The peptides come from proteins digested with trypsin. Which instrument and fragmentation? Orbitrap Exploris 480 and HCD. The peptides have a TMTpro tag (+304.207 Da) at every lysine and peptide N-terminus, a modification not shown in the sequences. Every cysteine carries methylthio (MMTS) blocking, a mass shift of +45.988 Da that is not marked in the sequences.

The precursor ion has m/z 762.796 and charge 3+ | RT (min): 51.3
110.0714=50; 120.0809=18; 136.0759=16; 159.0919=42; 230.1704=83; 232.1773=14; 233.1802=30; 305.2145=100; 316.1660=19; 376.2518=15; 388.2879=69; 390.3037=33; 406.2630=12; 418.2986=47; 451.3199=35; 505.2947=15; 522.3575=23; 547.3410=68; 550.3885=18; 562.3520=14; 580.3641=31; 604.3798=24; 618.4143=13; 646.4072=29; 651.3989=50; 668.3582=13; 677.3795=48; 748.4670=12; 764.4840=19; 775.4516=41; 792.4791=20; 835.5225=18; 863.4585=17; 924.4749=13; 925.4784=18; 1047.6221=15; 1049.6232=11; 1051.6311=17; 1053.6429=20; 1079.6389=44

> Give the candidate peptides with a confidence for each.
IEVEKPFAIAKE (prob. 99%)

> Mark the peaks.
mz,ion
305.2145,whole tag
547.3410,b2
651.3989,y3
418.2986,b1
1079.6389,y7
775.4516,b4
390.3037,a1
580.3641,y2
646.4072,b3
604.3798,b5^2+
764.4840,y4
316.1660,PFA internal
120.0809,F immonium
835.5225,y5
562.3520,y2-H2O
618.4143,a3
748.4670,KPFA internal

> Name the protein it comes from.
Peptidyl-prolyl cis-trans isomerase B (PPIB, P23284), residues 205 to 216.

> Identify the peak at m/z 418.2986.
What appears at m/z 418.2986 is b1, namely the first residue (I), charge 1+.

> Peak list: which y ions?
y2, y3, y4, y5 and y7.